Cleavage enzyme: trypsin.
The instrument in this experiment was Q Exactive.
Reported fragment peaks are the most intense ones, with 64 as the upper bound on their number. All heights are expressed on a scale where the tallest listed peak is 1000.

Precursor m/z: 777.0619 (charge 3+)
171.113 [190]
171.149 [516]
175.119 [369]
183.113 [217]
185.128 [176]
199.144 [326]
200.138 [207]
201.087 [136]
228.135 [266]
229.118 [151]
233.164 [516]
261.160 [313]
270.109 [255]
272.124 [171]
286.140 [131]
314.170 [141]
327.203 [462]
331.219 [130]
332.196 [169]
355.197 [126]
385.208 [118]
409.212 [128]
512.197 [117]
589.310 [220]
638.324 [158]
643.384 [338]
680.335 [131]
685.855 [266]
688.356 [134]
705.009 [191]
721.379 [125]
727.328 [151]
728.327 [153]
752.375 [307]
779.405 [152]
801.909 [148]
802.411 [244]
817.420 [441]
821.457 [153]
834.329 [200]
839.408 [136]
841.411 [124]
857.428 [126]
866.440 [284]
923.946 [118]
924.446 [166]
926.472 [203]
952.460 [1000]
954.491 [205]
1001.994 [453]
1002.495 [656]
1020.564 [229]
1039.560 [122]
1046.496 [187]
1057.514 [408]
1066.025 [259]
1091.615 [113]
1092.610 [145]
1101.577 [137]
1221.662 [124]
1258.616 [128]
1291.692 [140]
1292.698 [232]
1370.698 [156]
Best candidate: VVQVGDEVEVMVLDIDEERR 0.99
Elemental formula: C98H165N27O36S
Theoretical neutral mass: 2328.1631 Da
Share of listed intensity explained: 53%
Bond coverage: 12 of 19
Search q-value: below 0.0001
Neutral mass: 2328.164 Da
Order taken from the database: E9-V10, M11-D14, I15-D16
Peak labels:
171.149  a2
175.119  y1
199.144  b2
200.138  VQ-CO internal
228.135  VQ internal
229.118  EV internal
272.124  VGD internal
327.203  b3
331.219  y2
409.212  y6++
589.310  y4
638.324  y10++
752.375  y12++
801.909  y13++
802.411  y13++ iso1
817.420  y6
857.428  y14-H2O++
866.440  y14++
923.946  y15++
924.446  y15++ iso1
952.460  y16++
1001.994  y17++
1002.495  y17++ iso1
1057.514  y18-NH3++
1066.025  y18++
1258.616  y10-NH3